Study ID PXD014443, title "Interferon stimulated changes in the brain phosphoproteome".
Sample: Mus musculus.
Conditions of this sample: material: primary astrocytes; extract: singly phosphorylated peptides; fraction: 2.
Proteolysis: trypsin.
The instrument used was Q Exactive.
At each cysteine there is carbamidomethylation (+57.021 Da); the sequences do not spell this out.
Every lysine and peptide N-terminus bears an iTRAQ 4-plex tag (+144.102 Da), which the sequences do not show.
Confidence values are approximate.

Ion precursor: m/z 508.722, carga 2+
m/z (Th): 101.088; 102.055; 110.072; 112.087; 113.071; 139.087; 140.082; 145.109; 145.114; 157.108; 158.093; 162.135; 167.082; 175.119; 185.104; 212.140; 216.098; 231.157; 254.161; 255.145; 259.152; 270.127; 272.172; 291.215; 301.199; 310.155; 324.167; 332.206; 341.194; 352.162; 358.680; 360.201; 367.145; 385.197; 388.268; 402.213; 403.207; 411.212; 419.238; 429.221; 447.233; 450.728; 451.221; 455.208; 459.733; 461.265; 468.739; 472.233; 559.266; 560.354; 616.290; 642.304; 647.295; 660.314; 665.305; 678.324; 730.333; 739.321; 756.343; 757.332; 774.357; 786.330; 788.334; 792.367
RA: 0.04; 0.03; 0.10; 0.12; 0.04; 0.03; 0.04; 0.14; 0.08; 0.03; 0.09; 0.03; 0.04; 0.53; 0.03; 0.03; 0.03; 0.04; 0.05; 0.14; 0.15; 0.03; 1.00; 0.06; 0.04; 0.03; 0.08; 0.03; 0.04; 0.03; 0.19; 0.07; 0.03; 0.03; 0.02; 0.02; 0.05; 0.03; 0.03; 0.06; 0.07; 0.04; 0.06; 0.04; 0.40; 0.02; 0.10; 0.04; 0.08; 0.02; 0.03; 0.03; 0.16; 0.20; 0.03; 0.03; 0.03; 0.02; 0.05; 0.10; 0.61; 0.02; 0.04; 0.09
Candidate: NTSMS[Phospho]PR (0.99)
Mods: phosphorylation on S5
Calculated mass: 1015.4280 Da
Share of listed intensity explained: 58%
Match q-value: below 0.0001
Species: Mus musculus
Measured neutral mass: 1015.429 Da
Residues the ladder does not order: M4-S5
Explained peaks: y2 = 272.172, y1 = 175.119, precursor-H3PO4 2+ = 459.733, y6-H3PO4 = 660.314, b5-H3PO4 = 647.295, b1 = 259.152, y2-NH3 = 255.145, whole tag = 145.109, immonium R-NH3 = 112.087, y1-NH3 = 158.093, y5-H3PO4 = 559.266, b3 = 447.233, b2 = 360.201, b3-H2O = 429.221, y2-H2O = 254.161, y4-H3PO4 = 472.233, y3-H3PO4 = 341.194, a1 = 231.157, a3 = 419.238, a2 = 332.206, y1-H2O = 157.108